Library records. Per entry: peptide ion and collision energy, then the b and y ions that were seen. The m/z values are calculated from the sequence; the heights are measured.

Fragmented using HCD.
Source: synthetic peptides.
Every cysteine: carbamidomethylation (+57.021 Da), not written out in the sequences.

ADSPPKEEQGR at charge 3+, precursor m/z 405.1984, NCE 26
175.119 7 y1
187.071 21 b2
232.140 2 y2
274.103 3 b3
360.199 3 y3
373.693 8 y6++
422.220 85 y7++
470.746 100 y8++
489.242 8 y4
514.262 47 y9++
571.775 15 y10++
618.284 17 y5
746.379 9 y6
843.432 37 y7

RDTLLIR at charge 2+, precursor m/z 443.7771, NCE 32
175.119 100 y1
243.637 1 b4++
272.135 16 b2
288.203 7 y2
373.183 5 b3
401.287 7 y3
486.267 32 b4
514.371 10 y4
599.351 83 b5
615.419 41 y5
712.435 36 b6
730.446 37 y6

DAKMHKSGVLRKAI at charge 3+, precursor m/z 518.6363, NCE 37
132.102 24 y1
187.071 14 b2
315.166 8 b3
356.184 25 b6++
399.700 10 b7++
422.274 8 y8++
446.207 14 b4
486.322 22 y9++
487.335 8 y4
554.851 47 y10++
583.266 12 b5
600.419 27 y5
620.371 34 y11++
684.419 32 y12++
756.509 44 y7
843.541 100 y8
971.636 30 y9

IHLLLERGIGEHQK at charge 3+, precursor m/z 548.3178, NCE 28
147.113 4 y1
251.150 37 b2
275.171 3 y2
364.234 11 b3
412.230 2 y3
438.277 1 b7++
462.754 2 y8++
466.787 1 b8++
477.318 2 b4
523.329 1 b9++
527.275 3 y9++
583.817 8 y10++
590.402 1 b5
598.294 2 y5
616.362 2 b11++
640.359 29 y11++
684.891 5 b12++
696.902 100 y12++
711.378 1 y6
748.920 3 b13++
765.431 6 y13++
768.400 1 y7
1053.544 1 y9
1231.716 1 b11

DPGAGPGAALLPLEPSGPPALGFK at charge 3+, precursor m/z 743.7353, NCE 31
147.113 6 y1
213.087 6 b2
270.108 11 b3
341.146 6 b4
351.203 10 y3
365.218 7 y7++
398.167 10 b5
464.287 8 y4
485.771 6 y10++
535.324 3 y5
552.241 4 b7
623.278 12 b8
632.377 21 y6
655.361 8 y13++
694.315 36 b9
729.429 24 y7
786.451 4 y8
807.400 63 b10
873.483 11 y9
920.484 100 b11
970.536 60 y10
1099.578 14 y11
1212.662 4 y12
1259.663 3 b14
1309.715 17 y13

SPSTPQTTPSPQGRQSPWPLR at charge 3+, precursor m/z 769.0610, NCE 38
175.119 46 y1
185.092 62 b2
272.124 16 b3
288.203 2 y2
373.172 8 b4
385.256 18 y3
470.225 1 b5
548.804 2 y9++
571.335 1 y4
661.360 14 y11++
668.388 10 y5
704.876 4 y12++
753.402 61 y13++
755.420 8 y6
803.926 19 y14++
854.450 40 y15++
883.478 7 y7
918.479 15 y16++
967.006 100 y17++
1017.529 4 y18++
1061.045 11 y19++
1321.712 1 y11
1505.797 3 y13

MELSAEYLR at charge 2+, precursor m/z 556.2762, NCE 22
175.119 3 y1
261.090 100 b2
288.203 3 y2
326.177 1 y5++
369.693 1 y6++
374.174 24 b3
426.235 10 y7++
451.266 8 y3
461.206 7 b4
490.756 3 y8++
580.309 14 y4
651.346 23 y5
661.286 2 b6
738.378 62 y6
824.349 1 b7
851.462 87 y7
937.434 1 b8
980.505 15 y8

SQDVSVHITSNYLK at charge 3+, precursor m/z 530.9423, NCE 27
147.113 6 y1
216.098 26 b2
260.197 3 y2
331.125 6 b3
377.180 2 b7++
419.737 1 y7++
423.260 1 y3
430.193 1 b4
433.722 1 b8++
484.246 1 b9++
488.267 16 y8++
517.225 1 b5
537.303 1 y4
537.801 5 y9++
581.317 21 y10++
584.783 1 b11++
624.335 3 y5
630.851 18 y11++
666.315 1 b12++
688.364 100 y12++
725.383 14 y6
752.394 4 y13++
753.353 1 b7
838.467 11 y7
975.526 9 y8
1074.594 1 y9
1161.626 2 y10
1168.559 1 b11
1331.623 1 b12

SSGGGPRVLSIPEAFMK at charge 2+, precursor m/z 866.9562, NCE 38
147.113 68 y1
278.153 49 y2
425.222 23 y3
496.259 24 y4
599.290 9 b7
722.354 24 y6
898.474 30 b10
1011.558 100 b11
1237.654 50 b13
1308.691 33 b14
1455.759 10 b15